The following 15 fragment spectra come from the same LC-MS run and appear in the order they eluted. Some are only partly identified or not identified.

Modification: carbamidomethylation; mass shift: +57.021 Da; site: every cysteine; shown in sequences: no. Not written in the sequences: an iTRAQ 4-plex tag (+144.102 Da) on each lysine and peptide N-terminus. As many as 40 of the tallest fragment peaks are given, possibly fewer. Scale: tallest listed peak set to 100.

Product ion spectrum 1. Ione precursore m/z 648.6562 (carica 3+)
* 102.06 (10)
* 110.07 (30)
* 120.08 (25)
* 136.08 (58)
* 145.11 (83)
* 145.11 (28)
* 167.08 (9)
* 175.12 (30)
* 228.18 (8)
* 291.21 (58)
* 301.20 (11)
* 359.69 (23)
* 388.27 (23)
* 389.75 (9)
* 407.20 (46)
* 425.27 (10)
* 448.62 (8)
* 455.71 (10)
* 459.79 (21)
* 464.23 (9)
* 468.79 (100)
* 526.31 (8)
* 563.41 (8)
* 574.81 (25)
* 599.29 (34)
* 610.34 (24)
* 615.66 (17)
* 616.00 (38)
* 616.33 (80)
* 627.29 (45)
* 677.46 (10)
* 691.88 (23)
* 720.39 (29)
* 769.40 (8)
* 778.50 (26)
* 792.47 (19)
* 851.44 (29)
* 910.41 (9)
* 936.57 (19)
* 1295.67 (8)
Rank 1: FDGYVS(+79.97)DSATNKK (prob. 0.99)
Monoisotopic mass: 1942.9403 Da; Neutral mass: 1942.947 Da
Fragment annotation: 468.79 -> y6²⁺; 145.11 -> intact tag; 616.33 -> prec-H3PO4³⁺+i; 136.08 -> immonium Y; 291.21 -> y1; 407.20 -> b2; 627.29 -> b4; 616.00 -> prec-H3PO4³⁺; 599.29 -> a4; 720.39 -> y11-H3PO4²⁺; 778.50 -> y4; 120.08 -> immonium F; 610.34 -> y9-H3PO4²⁺; 691.88 -> y10-H3PO4²⁺; 459.79 -> y6-H2O²⁺; 936.57 -> y6; 677.46 -> y3; 425.27 -> y5²⁺; 464.23 -> b3; 389.75 -> y4²⁺; 910.41 -> b7-H3PO4; 526.31 -> y7²⁺; 563.41 -> y2

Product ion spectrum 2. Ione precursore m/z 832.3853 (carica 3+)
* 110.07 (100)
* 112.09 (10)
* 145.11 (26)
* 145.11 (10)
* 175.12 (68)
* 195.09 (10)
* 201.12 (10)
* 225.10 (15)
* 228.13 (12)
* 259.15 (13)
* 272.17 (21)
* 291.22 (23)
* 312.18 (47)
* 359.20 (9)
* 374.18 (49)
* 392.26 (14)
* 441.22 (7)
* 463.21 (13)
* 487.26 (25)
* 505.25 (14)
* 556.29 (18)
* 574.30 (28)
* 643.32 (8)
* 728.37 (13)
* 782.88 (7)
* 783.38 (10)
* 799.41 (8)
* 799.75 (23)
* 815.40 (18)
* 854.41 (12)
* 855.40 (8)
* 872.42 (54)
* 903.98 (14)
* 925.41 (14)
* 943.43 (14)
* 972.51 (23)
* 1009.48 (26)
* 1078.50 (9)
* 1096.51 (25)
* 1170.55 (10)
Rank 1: NDLSS(+79.97)SSGSLNLSHGSSSLEHR (prob. 0.45) or NDLSSS(+79.97)SGSLNLSHGSSSLEHR (prob. 0.25) or NDLSSSS(+79.97)GSLNLSHGSSSLEHR (prob. 0.20) or NDLSSSSGS(+79.97)LNLSHGSSSLEHR (prob. 0.10)
The site of the modification is ambiguous.
Neutral mass: 2494.134 Da
Fragment annotation, taking the likeliest candidate: 110.07 -> immonium H; 175.12 -> y1; 872.42 -> y8; 374.18 -> b2; 312.18 -> y2; 574.30 -> b4; 1009.48 -> y9; 145.11 -> intact tag; 487.26 -> b3; 1096.51 -> y10; 556.29 -> b4-H2O; 815.40 -> y7; 225.10 -> int. SH; 505.25 -> y9²⁺; 259.15 -> b1; 728.37 -> y6; 854.41 -> y8-H2O; 228.13 -> int. LN; 112.09 -> immonium R-NH3; 201.12 -> int. LS; 195.09 -> int. HG; 1078.50 -> y10-H2O; 855.40 -> y8-NH3; 643.32 -> b5-H3PO4; 441.22 -> y3

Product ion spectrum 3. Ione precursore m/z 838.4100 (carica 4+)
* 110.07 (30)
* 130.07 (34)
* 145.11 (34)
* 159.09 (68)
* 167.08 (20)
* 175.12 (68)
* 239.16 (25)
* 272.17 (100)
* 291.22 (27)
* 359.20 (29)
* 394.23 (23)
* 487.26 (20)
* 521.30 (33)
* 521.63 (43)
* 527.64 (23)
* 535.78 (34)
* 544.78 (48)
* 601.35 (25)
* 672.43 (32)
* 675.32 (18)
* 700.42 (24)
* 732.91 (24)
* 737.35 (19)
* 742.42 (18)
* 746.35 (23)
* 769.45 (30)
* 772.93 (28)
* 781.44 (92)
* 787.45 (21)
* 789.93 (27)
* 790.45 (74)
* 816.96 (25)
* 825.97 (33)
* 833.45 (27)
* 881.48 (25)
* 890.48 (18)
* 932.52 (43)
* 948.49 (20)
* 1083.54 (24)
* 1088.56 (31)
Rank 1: RQATVSWDSGGSDEAPPKPSRPGYPS(+79.97)PR (prob. 0.70) or RQATVSWDSGGSDEAPPKPS(+79.97)RPGYPSPR (prob. 0.10)
The site of the modification is ambiguous.
Neutral mass: 3349.611 Da
Fragment annotation, taking the likeliest candidate: 272.17 -> y2; 781.44 -> y13-H3PO4²⁺; 175.12 -> y1; 159.09 -> immonium W; 544.78 -> b8²⁺; 535.78 -> b8-H2O²⁺; 145.11 -> intact tag; 672.43 -> a5; 1088.56 -> b8; 769.45 -> b6-H2O; 881.48 -> y15-H3PO4²⁺; 601.35 -> b4; 816.96 -> y14-H3PO4²⁺; 732.91 -> y12-H3PO4²⁺; 700.42 -> b5; 394.23 -> b6²⁺; 746.35 -> b13²⁺; 787.45 -> b6; 737.35 -> b13-H2O²⁺

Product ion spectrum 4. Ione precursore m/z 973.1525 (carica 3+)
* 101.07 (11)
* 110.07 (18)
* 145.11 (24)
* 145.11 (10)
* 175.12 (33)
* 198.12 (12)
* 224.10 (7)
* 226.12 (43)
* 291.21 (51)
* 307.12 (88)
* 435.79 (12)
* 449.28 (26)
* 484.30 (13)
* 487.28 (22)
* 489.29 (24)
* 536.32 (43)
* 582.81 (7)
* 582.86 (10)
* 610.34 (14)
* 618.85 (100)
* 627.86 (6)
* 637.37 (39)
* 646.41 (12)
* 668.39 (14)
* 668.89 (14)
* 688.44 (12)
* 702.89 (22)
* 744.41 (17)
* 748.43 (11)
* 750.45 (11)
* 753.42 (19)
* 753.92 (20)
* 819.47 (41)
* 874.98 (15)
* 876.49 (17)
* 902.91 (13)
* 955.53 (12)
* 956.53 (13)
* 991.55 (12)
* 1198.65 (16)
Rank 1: DKRPLS(+79.97)GPDVSTPQPGS(+79.97)LTSGTK (prob. 0.90)
Monoisotopic mass: 2916.4361 Da; Neutral mass: 2916.436 Da
Fragment annotation: 618.85 -> b9-H3PO4²⁺; 291.21 -> y1; 536.32 -> y4; 226.12 -> int. PQ; 819.47 -> y7-H3PO4; 637.37 -> y5; 449.28 -> y3; 145.11 -> intact tag; 487.28 -> y9-H3PO4²⁺; 876.49 -> y8-H3PO4; 1198.65 -> y11-H3PO4; 874.98 -> b14-H3PO4²⁺; 668.89 -> b10-H3PO4²⁺+i; 668.39 -> b10-H3PO4²⁺; 484.30 -> b6-H3PO4²⁺; 688.44 -> b3; 198.12 -> int. PQ-CO; 101.07 -> immonium Q; 750.45 -> y6

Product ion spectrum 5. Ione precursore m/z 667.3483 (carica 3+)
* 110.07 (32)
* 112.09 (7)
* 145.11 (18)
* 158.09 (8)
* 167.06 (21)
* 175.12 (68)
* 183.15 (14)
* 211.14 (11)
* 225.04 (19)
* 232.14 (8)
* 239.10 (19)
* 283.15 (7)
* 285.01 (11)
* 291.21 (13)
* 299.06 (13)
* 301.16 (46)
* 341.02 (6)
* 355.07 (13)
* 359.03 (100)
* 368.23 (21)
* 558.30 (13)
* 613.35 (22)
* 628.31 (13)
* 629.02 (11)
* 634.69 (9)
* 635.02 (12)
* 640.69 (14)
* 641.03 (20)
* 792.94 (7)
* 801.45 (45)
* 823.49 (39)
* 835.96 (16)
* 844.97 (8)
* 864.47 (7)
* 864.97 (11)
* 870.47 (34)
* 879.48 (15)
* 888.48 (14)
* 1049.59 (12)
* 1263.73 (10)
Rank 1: SS(+79.97)PSHTISRPIPMPIR (prob. 0.90)
Monoisotopic mass: 1999.0196 Da; Neutral mass: 1999.023 Da
Fragment annotation: 175.12 -> y1; 301.16 -> b2-H3PO4; 801.45 -> y14²⁺; 823.49 -> y7; 110.07 -> immonium H; 613.35 -> y5; 368.23 -> y3-NH3; 145.11 -> intact tag; 835.96 -> y15-H3PO4²⁺; 183.15 -> int. PI-CO; 635.02 -> prec-H3PO4³⁺+i; 1049.59 -> y9-NH3; 864.97 -> b15-H3PO4²⁺+i; 211.14 -> int. PI; 1263.73 -> y11-NH3; 634.69 -> prec-H3PO4³⁺; 232.14 -> b1; 158.09 -> y1-NH3; 792.94 -> y14-NH3²⁺; 112.09 -> immonium R-NH3; 864.47 -> b15-H3PO4²⁺

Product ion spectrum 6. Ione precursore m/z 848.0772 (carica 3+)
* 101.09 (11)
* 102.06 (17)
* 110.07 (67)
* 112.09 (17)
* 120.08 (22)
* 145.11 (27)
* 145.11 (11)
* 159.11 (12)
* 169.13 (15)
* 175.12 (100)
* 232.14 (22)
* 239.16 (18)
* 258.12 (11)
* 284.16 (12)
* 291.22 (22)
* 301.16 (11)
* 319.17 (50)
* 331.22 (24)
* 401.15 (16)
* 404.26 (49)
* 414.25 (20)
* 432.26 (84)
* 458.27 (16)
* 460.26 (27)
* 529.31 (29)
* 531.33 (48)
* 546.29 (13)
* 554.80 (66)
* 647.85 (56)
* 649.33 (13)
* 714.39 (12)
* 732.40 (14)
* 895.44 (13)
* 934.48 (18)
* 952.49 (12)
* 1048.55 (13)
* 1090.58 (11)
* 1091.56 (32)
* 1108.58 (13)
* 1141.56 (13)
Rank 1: SSIVSNSS(+79.97)FDSVPVSLHDERR (prob. 0.50) or SSIVSNS(+79.97)SFDSVPVSLHDERR (prob. 0.45)
The site of the modification is ambiguous.
Neutral mass: 2541.210 Da
Fragment annotation, taking the likeliest candidate: 175.12 -> y1; 432.26 -> b3; 110.07 -> immonium H; 554.80 -> y9²⁺; 647.85 -> y11²⁺; 319.17 -> b2; 404.26 -> a3; 531.33 -> b4; 1091.56 -> y9-NH3; 145.11 -> intact tag; 460.26 -> y3; 331.22 -> y2; 232.14 -> b1; 120.08 -> immonium F; 414.25 -> b3-H2O; 112.09 -> immonium R-NH3; 102.06 -> immonium E; 732.40 -> b6; 895.44 -> y7-NH3; 546.29 -> y9-NH3²⁺; 1108.58 -> y9; 649.33 -> int. PVSLHD; 714.39 -> b6-H2O; 284.16 -> int. SVP; 1090.58 -> y9-H2O; 301.16 -> b2-H2O

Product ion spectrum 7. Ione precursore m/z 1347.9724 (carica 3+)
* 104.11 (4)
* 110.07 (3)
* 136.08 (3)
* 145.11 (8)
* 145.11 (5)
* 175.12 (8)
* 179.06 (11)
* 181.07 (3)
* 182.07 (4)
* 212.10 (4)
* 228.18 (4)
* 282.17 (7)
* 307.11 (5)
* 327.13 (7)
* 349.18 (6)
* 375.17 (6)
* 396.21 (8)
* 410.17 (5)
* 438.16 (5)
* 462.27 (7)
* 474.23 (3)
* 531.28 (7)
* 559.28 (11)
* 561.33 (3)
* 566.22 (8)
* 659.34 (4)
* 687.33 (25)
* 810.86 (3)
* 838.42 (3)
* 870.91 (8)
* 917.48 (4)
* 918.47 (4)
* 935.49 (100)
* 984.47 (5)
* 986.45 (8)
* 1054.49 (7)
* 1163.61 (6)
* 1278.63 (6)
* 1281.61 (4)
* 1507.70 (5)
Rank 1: HGGYQPSDEHKTDLNPDNLQGGDDLDPNYVLSSR (prob. 0.90)
Monoisotopic mass: 4040.8980 Da; Neutral mass: 4040.895 Da
Fragment annotation: 935.49 -> y8; 687.33 -> b5; 559.28 -> b4; 566.22 -> int. PSDEH; 145.11 -> intact tag; 175.12 -> y1; 870.91 -> b13²⁺; 986.45 -> b8; 396.21 -> b3; 282.17 -> b1; 531.28 -> a4; 327.13 -> int. NPD; 462.27 -> y4; 1163.61 -> y10; 1278.63 -> y11; 375.17 -> int. PNY; 349.18 -> y3; 984.47 -> b15²⁺; 1507.70 -> y14; 918.47 -> y8-NH3; 917.48 -> y8-H2O; 212.10 -> int. NP; 659.34 -> a5; 561.33 -> y5; 474.23 -> int. PNYV; 136.08 -> immonium Y; 838.42 -> int. PSDEHK; 110.07 -> immonium H

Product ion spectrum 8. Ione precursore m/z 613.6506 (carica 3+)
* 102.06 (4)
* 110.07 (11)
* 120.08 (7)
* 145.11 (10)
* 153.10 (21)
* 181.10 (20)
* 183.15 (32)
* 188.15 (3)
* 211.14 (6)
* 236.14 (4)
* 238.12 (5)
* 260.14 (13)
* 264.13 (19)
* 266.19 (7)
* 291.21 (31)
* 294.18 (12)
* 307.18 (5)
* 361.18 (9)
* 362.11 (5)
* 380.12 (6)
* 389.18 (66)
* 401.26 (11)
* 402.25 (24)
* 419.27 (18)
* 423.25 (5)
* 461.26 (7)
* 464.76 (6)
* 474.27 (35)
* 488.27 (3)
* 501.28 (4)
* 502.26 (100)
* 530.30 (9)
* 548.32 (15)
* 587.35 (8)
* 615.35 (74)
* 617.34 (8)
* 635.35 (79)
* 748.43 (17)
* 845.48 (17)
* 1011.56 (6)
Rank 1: DEILPTT(+79.97)PISEQK (prob. 0.90) or DEILPT(+79.97)TPISEQK (prob. 0.05)
The site of the modification is ambiguous.
Monoisotopic mass: 1837.9318 Da; Neutral mass: 1837.930 Da
Fragment annotation, taking the likeliest candidate: 502.26 -> b3; 635.35 -> y4; 615.35 -> b4; 389.18 -> b2; 474.27 -> a3; 183.15 -> int. LP-CO; 291.21 -> y1; 402.25 -> y2-NH3; 419.27 -> y2; 748.43 -> y5; 845.48 -> y6; 548.32 -> y3; 260.14 -> b1; 401.26 -> y2-H2O; 145.11 -> intact tag; 361.18 -> a2; 530.30 -> y3-H2O; 587.35 -> a4; 617.34 -> y4-H2O; 380.12 -> int. PTT(+79.97); 464.76 -> y7-H3PO4²⁺; 211.14 -> int. LP; 423.25 -> y6²⁺; 362.11 -> int. PTT(+79.97)-H2O; 102.06 -> immonium E

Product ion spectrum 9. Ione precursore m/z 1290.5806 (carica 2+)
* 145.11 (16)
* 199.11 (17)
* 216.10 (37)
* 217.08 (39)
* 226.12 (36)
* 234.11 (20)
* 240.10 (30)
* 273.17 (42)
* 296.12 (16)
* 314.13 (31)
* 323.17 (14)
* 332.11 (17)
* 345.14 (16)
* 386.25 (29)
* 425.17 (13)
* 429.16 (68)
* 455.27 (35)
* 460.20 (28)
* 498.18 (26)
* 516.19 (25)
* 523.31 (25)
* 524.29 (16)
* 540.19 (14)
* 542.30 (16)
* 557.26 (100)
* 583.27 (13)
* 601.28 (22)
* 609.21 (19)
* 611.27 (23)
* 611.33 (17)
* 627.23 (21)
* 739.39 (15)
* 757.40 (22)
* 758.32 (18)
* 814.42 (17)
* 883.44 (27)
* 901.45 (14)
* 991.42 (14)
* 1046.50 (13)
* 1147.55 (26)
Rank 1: QLS(+79.97)SSQGSYTVVQPTDDSLEQS (prob. 0.65) or QLSS(+79.97)SQGSYTVVQPTDDSLEQS (prob. 0.10) or QLSSS(+79.97)QGSYTVVQPTDDSLEQS (prob. 0.05)
The site of the modification is ambiguous.
Neutral mass: 2579.147 Da
Fragment annotation, taking the likeliest candidate: 429.16 -> int. PTDD; 273.17 -> b1; 217.08 -> y2-NH3; 216.10 -> y2-H2O; 455.27 -> b3-H3PO4; 314.13 -> int. PTD; 386.25 -> b2; 516.19 -> int. PTDDS; 757.40 -> b6-H3PO4; 234.11 -> y2; 332.11 -> int. TDD; 814.42 -> b7-H3PO4; 542.30 -> b4-H3PO4; 345.14 -> y3-H2O; 296.12 -> int. PTD-H2O; 145.11 -> intact tag; 901.45 -> b8-H3PO4; 991.42 -> y9

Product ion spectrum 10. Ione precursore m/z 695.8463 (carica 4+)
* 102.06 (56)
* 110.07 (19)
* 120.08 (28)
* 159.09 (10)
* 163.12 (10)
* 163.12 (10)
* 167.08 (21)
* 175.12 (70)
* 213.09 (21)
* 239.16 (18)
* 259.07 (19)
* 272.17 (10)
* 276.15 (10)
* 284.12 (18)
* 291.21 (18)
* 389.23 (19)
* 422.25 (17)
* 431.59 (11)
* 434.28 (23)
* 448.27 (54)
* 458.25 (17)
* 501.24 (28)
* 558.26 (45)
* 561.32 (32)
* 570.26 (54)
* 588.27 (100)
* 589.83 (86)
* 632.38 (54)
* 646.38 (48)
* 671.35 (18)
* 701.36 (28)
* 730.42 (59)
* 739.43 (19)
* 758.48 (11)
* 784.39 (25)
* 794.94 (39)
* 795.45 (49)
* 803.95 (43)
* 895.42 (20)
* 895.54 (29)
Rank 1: MLPKHPEGIVSEVEM(+15.99)LSS(+79.97)QER (prob. 0.90) or MLPKHPEGIVSEVEM(+15.99)LS(+79.97)SQER (prob. 0.05)
The site of the modification is ambiguous.
Monoisotopic mass: 2779.3529 Da; Neutral mass: 2779.356 Da
Fragment annotation, taking the likeliest candidate: 588.27 -> y5-H3PO4; 589.83 -> b8²⁺; 175.12 -> y1; 730.42 -> b11-H2O²⁺; 102.06 -> immonium E; 448.27 -> b5²⁺; 795.45 -> b12-H2O²⁺+i; 646.38 -> b9²⁺; 803.95 -> b12²⁺; 794.94 -> b12-H2O²⁺; 561.32 -> b7²⁺; 895.54 -> b5; 701.36 -> y6-H3PO4; 501.24 -> y4-H3PO4; 110.07 -> immonium H; 739.43 -> b11²⁺; 389.23 -> b2; 284.12 -> int. PEG; 671.35 -> prec-H3PO4⁴⁺; 758.48 -> b4; 276.15 -> b1

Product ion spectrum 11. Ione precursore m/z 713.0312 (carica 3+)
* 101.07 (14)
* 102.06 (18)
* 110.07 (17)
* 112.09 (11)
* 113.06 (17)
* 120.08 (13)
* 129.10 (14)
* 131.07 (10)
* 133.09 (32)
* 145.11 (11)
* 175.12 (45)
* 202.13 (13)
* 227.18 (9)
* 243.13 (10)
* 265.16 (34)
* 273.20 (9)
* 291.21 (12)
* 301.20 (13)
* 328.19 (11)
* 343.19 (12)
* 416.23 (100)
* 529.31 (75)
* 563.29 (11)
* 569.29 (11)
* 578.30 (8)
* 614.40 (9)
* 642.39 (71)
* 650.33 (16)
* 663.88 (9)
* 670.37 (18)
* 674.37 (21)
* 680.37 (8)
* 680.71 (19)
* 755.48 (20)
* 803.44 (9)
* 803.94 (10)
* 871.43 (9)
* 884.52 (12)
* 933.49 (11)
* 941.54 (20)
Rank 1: GVDLLLEGVQGESS(+79.97)PTRR (prob. 0.60) or GVDLLLEGVQGESSPT(+79.97)RR (prob. 0.35)
The site of the modification is ambiguous.
Neutral mass: 2136.072 Da
Fragment annotation, taking the likeliest candidate: 416.23 -> b3; 529.31 -> b4; 642.39 -> b5; 175.12 -> y1; 265.16 -> y4²⁺; 755.48 -> b6; 941.54 -> b8; 680.71 -> prec-H3PO4³⁺+i; 102.06 -> immonium E; 101.07 -> immonium Q; 301.20 -> b2; 202.13 -> b1; 343.19 -> y6-H3PO4²⁺; 884.52 -> b7; 328.19 -> int. VDL; 145.11 -> intact tag; 112.09 -> immonium R-NH3; 243.13 -> int. LE; 614.40 -> a5; 273.20 -> a2; 227.18 -> int. LL; 871.43 -> y8-H3PO4; 680.37 -> prec-H3PO4³⁺; 578.30 -> y11-H3PO4²⁺

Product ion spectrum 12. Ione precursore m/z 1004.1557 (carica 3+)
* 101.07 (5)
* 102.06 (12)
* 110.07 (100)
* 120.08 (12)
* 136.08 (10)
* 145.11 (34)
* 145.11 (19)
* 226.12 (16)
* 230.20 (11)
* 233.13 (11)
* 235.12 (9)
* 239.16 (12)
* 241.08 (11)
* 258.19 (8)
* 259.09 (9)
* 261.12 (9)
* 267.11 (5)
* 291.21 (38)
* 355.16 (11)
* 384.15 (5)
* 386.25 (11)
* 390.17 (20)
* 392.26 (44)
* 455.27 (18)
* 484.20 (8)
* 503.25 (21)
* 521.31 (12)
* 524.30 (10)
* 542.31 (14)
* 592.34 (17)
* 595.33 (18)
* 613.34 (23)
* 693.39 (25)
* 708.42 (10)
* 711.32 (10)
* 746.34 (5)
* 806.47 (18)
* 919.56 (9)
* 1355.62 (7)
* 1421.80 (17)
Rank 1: IQS(+79.97)SAPQEEEEHPYELLLTAETK (prob. 0.75) or IQSS(+79.97)APQEEEEHPYELLLTAETK (prob. 0.20)
The site of the modification is ambiguous.
Neutral mass: 3009.445 Da
Fragment annotation, taking the likeliest candidate: 110.07 -> immonium H; 392.26 -> y2; 291.21 -> y1; 145.11 -> intact tag; 693.39 -> y5; 613.34 -> b5-H3PO4; 503.25 -> int. PYEL; 390.17 -> int. PYE; 806.47 -> y6; 455.27 -> b3-H3PO4; 592.34 -> y4; 1421.80 -> y11; 226.12 -> int. PQ; 542.31 -> b4-H3PO4; 521.31 -> y3; 102.06 -> immonium E; 230.20 -> a1; 386.25 -> b2; 355.16 -> int. PQE; 233.13 -> int. PY-CO; 241.08 -> int. EE-H2O; 136.08 -> immonium Y; 711.32 -> b5; 235.12 -> int. HP; 259.09 -> int. EE; 919.56 -> y7; 261.12 -> int. PY; 484.20 -> int. PQEE; 258.19 -> b1; 267.11 -> int. EH; 101.07 -> immonium Q; 746.34 -> b12-H3PO4²⁺

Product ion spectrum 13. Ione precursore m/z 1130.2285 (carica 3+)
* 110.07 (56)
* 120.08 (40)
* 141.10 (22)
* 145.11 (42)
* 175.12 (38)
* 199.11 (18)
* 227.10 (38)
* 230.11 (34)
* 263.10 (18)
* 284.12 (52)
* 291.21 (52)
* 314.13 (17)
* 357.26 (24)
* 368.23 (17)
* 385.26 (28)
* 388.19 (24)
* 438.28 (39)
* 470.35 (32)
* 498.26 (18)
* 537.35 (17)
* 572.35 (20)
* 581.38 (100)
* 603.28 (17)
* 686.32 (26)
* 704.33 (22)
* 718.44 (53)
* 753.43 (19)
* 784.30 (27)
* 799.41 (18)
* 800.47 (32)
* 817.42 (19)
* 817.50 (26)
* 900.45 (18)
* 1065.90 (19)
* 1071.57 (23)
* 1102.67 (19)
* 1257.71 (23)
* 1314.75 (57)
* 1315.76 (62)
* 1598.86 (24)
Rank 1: SSSS(+79.97)QTLTQFDSNIAPADPDTAIVHPVPIR (prob. 0.25) or SSS(+79.97)SQTLTQFDSNIAPADPDTAIVHPVPIR (prob. 0.25) or SS(+79.97)SSQTLTQFDSNIAPADPDTAIVHPVPIR (prob. 0.20) or S(+79.97)SSSQTLTQFDSNIAPADPDTAIVHPVPIR (prob. 0.15)
The site of the modification is ambiguous.
Neutral mass: 3387.664 Da
Fragment annotation, taking the likeliest candidate: 581.38 -> y5; 1315.76 -> y12+i; 1314.75 -> y12; 110.07 -> immonium H; 718.44 -> y6; 284.12 -> int. PAD; 145.11 -> intact tag; 120.08 -> immonium F; 175.12 -> y1; 230.11 -> int. QT; 800.47 -> y7-NH3; 385.26 -> y3; 784.30 -> b6-H2O; 817.50 -> y7; 388.19 -> b3-H2O; 704.33 -> b6-H3PO4; 817.42 -> b7-H3PO4; 1102.67 -> y10; 498.26 -> int. PDTAI; 263.10 -> int. FD; 603.28 -> b5-H3PO4; 314.13 -> int. PDT; 368.23 -> y3-NH3

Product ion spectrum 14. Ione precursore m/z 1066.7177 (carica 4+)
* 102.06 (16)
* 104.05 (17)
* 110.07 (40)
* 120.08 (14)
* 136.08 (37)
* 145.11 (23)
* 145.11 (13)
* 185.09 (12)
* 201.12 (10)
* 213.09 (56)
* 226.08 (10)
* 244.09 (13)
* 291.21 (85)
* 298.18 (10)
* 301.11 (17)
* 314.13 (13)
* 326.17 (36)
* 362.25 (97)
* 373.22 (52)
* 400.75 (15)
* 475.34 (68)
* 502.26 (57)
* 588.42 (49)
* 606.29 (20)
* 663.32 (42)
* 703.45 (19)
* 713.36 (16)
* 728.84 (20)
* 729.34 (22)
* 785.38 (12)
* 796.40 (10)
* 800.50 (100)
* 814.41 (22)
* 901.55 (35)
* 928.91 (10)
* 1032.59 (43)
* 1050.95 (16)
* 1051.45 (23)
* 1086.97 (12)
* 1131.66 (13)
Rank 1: IDEPNTPYHNMIGDDEDAY(+79.97)SDSEGNEVMTPDILAK (prob. 0.35) or IDEPNTPYHNMIGDDEDAYS(+79.97)DSEGNEVMTPDILAK (prob. 0.30) or IDEPNTPYHNMIGDDEDAYSDS(+79.97)EGNEVMTPDILAK (prob. 0.30)
The site of the modification is ambiguous.
Neutral mass: 4262.842 Da
Fragment annotation, taking the likeliest candidate: 800.50 -> y6; 362.25 -> y2; 291.21 -> y1; 475.34 -> y3; 502.26 -> b3; 213.09 -> int. PD; 373.22 -> b2; 588.42 -> y4; 1032.59 -> y8; 663.32 -> b10²⁺; 110.07 -> immonium H; 136.08 -> immonium Y; 326.17 -> int. PDI; 901.55 -> y7; 1051.45 -> b17²⁺+i; 145.11 -> intact tag; 729.34 -> b11²⁺+i; 814.41 -> b6; 606.29 -> b9²⁺; 728.84 -> b11²⁺; 703.45 -> y5; 104.05 -> immonium M; 301.11 -> int. EGN; 1050.95 -> b17²⁺; 713.36 -> b5; 102.06 -> immonium E; 400.75 -> y6²⁺; 244.09 -> int. NE; 1131.66 -> y9; 314.13 -> int. TPD; 185.09 -> int. PD-CO; 785.38 -> b12²⁺; 928.91 -> b15²⁺; 796.40 -> b6-H2O; 226.08 -> int. NE-H2O

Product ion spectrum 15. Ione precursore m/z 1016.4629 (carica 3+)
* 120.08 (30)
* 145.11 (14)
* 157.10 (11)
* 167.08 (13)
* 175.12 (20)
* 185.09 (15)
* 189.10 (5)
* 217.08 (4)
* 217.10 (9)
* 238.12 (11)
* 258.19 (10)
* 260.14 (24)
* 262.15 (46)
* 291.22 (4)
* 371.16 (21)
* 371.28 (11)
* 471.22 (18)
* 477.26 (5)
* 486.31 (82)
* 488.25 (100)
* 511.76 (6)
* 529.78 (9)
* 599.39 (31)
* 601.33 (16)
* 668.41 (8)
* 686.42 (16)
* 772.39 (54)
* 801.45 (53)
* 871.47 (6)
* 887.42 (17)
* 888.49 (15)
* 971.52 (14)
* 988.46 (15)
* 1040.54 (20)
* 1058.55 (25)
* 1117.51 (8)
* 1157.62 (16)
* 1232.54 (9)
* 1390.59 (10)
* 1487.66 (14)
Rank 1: LLDLSDSTS(+79.97)VASFPSADETDGNLPESR (prob. 0.60) or LLDLSDST(+79.97)SVASFPSADETDGNLPESR (prob. 0.30)
The site of the modification is ambiguous.
Neutral mass: 3046.367 Da
Fragment annotation, taking the likeliest candidate: 488.25 -> y4; 486.31 -> b3; 772.39 -> y7; 801.45 -> b6; 262.15 -> y2; 599.39 -> b4; 120.08 -> immonium F; 1058.55 -> b9-H3PO4; 371.16 -> int. PSAD; 175.12 -> y1; 471.22 -> y4-NH3; 887.42 -> y8; 1157.62 -> b10-H3PO4; 686.42 -> b5; 601.33 -> y5; 185.09 -> int. PS; 888.49 -> b7; 988.46 -> y9; 1487.66 -> y14; 971.52 -> b8-H2O; 145.11 -> intact tag; 167.08 -> int. PS-H2O; 371.28 -> b2; 157.10 -> int. PS-CO; 258.19 -> b1; 1390.59 -> y13; 1232.54 -> y11; 668.41 -> b5-H2O; 1117.51 -> y10; 217.08 -> int. TD

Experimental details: Derived from Mus musculus. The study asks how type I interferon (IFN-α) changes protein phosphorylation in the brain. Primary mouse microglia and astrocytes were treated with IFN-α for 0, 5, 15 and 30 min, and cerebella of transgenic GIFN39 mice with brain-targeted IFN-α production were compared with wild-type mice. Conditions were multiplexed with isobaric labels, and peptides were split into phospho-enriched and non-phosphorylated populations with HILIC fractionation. Sample conditions: material: primary astrocytes; extract: singly phosphorylated peptides; fraction: 2. The protein sample was treated with trypsin for digestion. The spectra were recorded on Q Exactive.